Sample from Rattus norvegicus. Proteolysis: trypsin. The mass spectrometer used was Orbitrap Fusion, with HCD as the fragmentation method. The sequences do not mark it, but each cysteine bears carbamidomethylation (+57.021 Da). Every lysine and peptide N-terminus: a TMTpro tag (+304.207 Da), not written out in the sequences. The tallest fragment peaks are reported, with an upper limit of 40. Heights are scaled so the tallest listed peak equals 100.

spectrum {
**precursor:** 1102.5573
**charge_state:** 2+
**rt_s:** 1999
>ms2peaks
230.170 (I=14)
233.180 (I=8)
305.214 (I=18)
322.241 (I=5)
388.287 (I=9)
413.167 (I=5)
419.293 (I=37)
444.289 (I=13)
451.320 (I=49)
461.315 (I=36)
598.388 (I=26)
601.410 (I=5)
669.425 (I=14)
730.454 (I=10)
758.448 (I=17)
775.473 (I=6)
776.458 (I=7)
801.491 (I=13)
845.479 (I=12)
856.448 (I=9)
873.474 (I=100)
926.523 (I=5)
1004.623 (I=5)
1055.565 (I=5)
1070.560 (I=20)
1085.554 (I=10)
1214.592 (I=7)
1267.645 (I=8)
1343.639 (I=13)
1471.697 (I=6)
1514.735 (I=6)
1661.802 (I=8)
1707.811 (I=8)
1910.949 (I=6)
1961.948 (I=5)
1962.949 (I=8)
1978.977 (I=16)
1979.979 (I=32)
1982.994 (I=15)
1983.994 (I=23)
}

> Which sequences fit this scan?
RPAEDM[Oxidation]EEEQAFK (confident, 99%)

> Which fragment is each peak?
whole tag: 305.214
int. PAED: 413.167
y1: 451.320
b1: 461.315
y2: 598.388
a3: 601.410
y3: 669.425
a4: 730.454
b4: 758.448
a5: 845.479
b5-NH3: 856.448
b5: 873.474
y5: 926.523
y6: 1055.565
precursor-CH4SO++: 1070.560
b7-CH4SO: 1085.554
b8-CH4SO: 1214.592
y8-CH4SO: 1267.645
b9-CH4SO: 1343.639
b10-CH4SO: 1471.697

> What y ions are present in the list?
y1, y2, y3, y5 and y6.

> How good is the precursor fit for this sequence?
Theoretical m/z = 1102.5611, thus error = -3.4 ppm.